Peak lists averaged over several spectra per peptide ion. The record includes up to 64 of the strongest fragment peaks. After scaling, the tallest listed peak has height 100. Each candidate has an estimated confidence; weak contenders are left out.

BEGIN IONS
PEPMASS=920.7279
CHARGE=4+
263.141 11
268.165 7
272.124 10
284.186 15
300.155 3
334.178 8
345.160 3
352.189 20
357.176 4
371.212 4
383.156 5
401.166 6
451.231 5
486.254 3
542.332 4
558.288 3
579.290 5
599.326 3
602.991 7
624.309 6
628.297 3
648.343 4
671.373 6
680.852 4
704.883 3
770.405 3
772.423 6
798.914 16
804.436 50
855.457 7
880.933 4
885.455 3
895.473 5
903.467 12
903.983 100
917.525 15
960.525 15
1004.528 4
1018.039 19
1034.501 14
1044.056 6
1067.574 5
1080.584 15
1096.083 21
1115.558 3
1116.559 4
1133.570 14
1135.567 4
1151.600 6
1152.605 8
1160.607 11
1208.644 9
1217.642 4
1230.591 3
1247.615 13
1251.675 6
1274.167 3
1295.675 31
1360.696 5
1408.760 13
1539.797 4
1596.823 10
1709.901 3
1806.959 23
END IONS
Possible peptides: {"IKNSVETMMVNLEGVDIPLGMISQYLPKQFER": "99%"}
Modified residues: none
Intensity explained: 84%
Bonds covered: 24 of 31
Protein: D-tagatose-1,6-bisphosphate aldolase subunit GatZ (gatZ, P0C8J8)
Protein's organism: Escherichia coli
Peaks accounted for:
  268.165 internal PLG
  272.124 internal GVD
  300.155 internal LEG
  345.160 internal MVN
  357.176 internal NLE
  401.166 internal EGVD
  451.231 y3
  542.332 b5
  558.288 b10-18(2+)
  579.290 y4
  599.326 internal PLGMIS
  602.991 y15(3+)
  624.309 b11(2+)
  648.343 y10(2+)
  671.373 b6
  680.852 b12(2+)
  704.883 y11(2+)
  770.405 y12(2+)
  772.423 b7
  798.914 y13(2+)
  804.436 y6
  855.457 y14(2+)
  880.933 b16(2+)
  885.455 b8-18
  895.473 y15-17(2+)
  903.467 b8
  903.983 y15(2+)
  917.525 y7
  960.525 y16(2+)
  1018.039 y17(2+)
  1034.501 b9
  1067.574 y18(2+)
  1080.584 y8
  1096.083 y19(2+)
  1115.558 b10-18
  1116.559 b10-18 13C
  1133.570 b10
  1151.600 y20-18(2+)
  1160.607 y20(2+)
  1208.644 y9
  1230.591 b11-17
  1247.615 b11
  1274.167 y22(2+)
  1295.675 y10
  1360.696 b12
  1408.760 y11
  1539.797 y12
  1596.823 y13
  1709.901 y14
  1806.959 y15

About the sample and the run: Taxon: Escherichia coli. Dissociation method: HCD.